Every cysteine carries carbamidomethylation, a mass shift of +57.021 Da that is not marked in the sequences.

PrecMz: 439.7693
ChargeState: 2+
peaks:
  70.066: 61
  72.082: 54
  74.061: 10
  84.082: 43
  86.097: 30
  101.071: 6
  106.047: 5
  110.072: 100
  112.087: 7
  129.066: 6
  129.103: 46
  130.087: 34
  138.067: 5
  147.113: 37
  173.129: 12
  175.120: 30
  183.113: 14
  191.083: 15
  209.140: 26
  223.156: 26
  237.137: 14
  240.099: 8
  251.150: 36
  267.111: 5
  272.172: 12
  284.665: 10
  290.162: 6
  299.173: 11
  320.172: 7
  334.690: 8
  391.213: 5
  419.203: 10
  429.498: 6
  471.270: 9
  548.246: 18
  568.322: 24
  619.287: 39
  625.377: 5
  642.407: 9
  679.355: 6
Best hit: HVTLRPR
Estimated confidence: moderate
Measured neutral mass: 877.524 Da
Interpreted peaks: 175.12 is y1 | 272.17 is y2 | 642.41 is y5 | 237.14 is b2 | 625.38 is y5-NH3 | 320.17 is b3-H2O | 209.14 is a2 | 70.07 is imm. P | 72.08 is imm. V | 74.06 is imm. T | 86.10 is imm. L/I | 110.07 is imm. H | 112.09 is imm. R-NH3

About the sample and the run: Sample organism: Streptomyces rimosus subsp. rimosus. The digesting enzyme was trypsin. The experiment used Q Exactive HF as its mass spectrometer. Note that fragments of known charge are reported as if singly charged.